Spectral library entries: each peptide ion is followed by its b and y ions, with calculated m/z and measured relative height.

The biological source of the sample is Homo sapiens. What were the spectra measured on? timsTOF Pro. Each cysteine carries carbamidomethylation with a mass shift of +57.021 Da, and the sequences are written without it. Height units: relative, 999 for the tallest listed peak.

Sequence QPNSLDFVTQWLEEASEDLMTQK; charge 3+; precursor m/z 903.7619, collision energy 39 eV
432.710 999 y(7)++
507.260 429 y(4)+
540.278 677 b(5)+
620.344 463 y(5)+
735.371 429 y(6)+
802.373 375 b(7)+
864.413 483 y(7)+
901.441 422 b(8)+
951.445 442 y(8)+
1022.482 60 y(9)+
1085.504 490 y(18)++
1130.548 999 b(10)+
1151.525 154 y(10)+
1280.568 396 y(11)+
1429.711 476 b(12)+

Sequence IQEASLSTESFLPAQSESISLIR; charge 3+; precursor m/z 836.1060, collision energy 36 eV
488.319 999 y(4)+
688.435 487 y(6)+
904.510 536 y(8)+
1032.568 317 y(9)+
1103.605 463 y(10)+
1200.658 621 y(11)+

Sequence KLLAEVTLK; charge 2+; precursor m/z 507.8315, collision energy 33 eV
361.245 817 y(3)+
426.307 288 b(4)+
460.313 298 y(4)+
589.356 788 y(5)+
654.419 701 b(6)+
660.393 788 y(6)+
755.466 500 b(7)+
773.477 817 y(7)+
868.550 768 b(8)+
886.561 999 y(8)+

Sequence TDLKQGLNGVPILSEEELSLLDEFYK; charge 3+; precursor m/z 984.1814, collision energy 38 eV
310.176 366 y(2)+
330.166 322 b(3)+
457.245 411 y(3)+
458.261 350 b(4)+
464.245 677 y(7)++
464.248 483 b(9)++
513.783 855 b(10)++
562.309 999 b(11)++
564.303 155 y(9)++
586.287 533 y(4)+
586.320 477 b(5)+
618.851 444 b(12)++
675.393 627 b(13)++
693.345 461 y(11)++
701.314 988 y(5)+
718.909 539 b(14)++
756.425 377 b(7)+
783.430 311 b(15)++
801.383 466 y(13)++
814.398 605 y(6)+
847.952 361 b(16)++
857.925 389 y(14)++
870.468 466 b(8)+
912.473 233 b(17)++
927.482 949 y(7)+
927.489 627 b(9)+
962.993 494 y(16)++
969.015 255 b(18)++
1012.527 522 y(17)++
1012.531 211 b(19)++
1014.514 833 y(8)+
1026.558 721 b(10)+
1069.073 366 b(20)++
1125.615 633 b(21)++
1127.598 350 y(9)+
1183.129 439 b(22)++
1236.695 216 b(12)+
1256.641 244 y(10)+
1349.779 294 b(13)+